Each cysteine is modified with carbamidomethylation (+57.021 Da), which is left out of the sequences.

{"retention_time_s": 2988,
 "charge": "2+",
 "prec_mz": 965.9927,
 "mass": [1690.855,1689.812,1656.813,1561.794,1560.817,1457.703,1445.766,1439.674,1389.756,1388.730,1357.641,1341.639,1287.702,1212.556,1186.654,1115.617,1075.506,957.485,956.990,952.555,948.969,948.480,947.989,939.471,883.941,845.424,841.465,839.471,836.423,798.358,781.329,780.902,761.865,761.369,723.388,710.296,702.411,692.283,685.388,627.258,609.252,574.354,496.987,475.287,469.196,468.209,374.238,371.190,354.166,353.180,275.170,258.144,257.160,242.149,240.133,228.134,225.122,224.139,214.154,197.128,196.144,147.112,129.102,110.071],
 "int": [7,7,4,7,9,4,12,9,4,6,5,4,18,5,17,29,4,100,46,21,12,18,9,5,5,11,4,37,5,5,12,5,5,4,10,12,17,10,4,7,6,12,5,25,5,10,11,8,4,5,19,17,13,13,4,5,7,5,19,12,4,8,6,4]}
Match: QLEDGTTAYIHQVTVQK (99%)
PTMs: none
Theoretical neutral mass: 1929.9796 Da
Matched intensity: 76%
Backbone bonds with an ion: 14 of 16
From protein: Zinc finger protein 76 (ZNF76, P36508)
Location: 35-51
Precursor neutral mass: 1929.971 Da
Residues the ladder does not order: Q1-L2, G5-T6
Interpreted peaks: 957.485 (parent-NH3++); 956.990 (parent-H2O++); 839.471 (y(7)); 1115.617 (y(9)); 475.287 (y(4)); 952.555 (y(8)); 214.154 (a(2)); 275.170 (y(2)); 1287.702 (y(11)); 1186.654 (y(10)); 702.411 (y(6)); 258.144 (y(2)-NH3); 257.160 (y(2)-H2O); 242.149 (b(2)); 1445.766 (y(13)); 574.354 (y(5)); 374.238 (y(3)); 845.424 (y(15)++); 468.209 (b(4)-H2O); 723.388 (y(13)++); 1439.674 (b(13)-NH3); 371.190 (b(3)); 147.112 (y(1)); 225.122 (b(2)-NH3); 627.258 (b(6)-NH3); 129.102 (y(1)-H2O); 224.139 (b(2)-H2O); 1212.556 (b(11)-NH3); 469.196 (b(4)-NH3); 798.358 (b(8)-H2O); 353.180 (b(3)-H2O); 883.941 (b(16)-H2O++); 780.902 (y(14)++); 836.423 (y(15)-H2O++); 228.134 (int. QV); 1357.641 (b(12)); 685.388 (y(6)-NH3); 354.166 (b(3)-NH3); 1656.813 (b(15)); 110.071 (imm. H)

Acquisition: The sample originates from Homo sapiens. The fragmentation method was HCD.